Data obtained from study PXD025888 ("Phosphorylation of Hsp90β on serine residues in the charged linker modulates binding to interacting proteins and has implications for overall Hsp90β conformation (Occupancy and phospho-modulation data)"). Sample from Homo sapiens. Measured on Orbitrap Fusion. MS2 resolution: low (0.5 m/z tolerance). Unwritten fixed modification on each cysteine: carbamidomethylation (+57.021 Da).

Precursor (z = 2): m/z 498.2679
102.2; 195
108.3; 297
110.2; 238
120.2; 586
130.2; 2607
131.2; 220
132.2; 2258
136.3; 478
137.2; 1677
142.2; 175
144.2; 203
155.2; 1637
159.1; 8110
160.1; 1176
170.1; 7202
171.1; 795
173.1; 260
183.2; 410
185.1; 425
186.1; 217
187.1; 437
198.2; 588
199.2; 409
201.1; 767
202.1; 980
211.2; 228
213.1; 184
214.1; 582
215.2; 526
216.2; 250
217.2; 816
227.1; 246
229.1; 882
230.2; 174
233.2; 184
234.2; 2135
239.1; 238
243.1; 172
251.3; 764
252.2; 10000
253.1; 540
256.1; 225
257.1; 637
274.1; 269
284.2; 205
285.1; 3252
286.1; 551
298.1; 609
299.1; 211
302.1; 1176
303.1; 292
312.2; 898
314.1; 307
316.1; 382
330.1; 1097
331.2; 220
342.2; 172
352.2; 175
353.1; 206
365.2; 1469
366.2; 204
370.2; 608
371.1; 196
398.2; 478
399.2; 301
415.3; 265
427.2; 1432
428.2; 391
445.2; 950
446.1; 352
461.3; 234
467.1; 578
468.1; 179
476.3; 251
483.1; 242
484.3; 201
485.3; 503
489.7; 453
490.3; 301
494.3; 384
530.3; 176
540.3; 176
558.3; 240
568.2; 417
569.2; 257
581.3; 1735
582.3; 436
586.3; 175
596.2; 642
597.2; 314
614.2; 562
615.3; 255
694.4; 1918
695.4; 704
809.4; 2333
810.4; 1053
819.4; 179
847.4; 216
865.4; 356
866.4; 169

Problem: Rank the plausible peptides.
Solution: WDLSELPK[+8.0142] - 0.99

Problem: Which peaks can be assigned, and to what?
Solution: 155.2: y1 | 234.2: y2-H2O | 252.2: y2 | 274.1: a2 | 284.2: b2-H2O | 302.1: b2 | 365.2: y3 | 366.2: y3 iso1 | 415.3: b3 | 476.3: y4-H2O | 494.3: y4 | 581.3: y5 | 582.3: y5 iso1 | 694.4: y6 | 695.4: y6 iso1 | 809.4: y7 | 810.4: y7 iso1

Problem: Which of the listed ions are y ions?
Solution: y1, y2, y3, y4, y5, y6 and y7.

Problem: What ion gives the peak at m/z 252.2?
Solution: For m/z 252.2, the assignment is y2: the last 2 residues (PK), charge 1+.

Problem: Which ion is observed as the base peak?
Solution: The peak at m/z 252.2 belongs to y2, i.e. the last 2 residues (PK), charge 1+.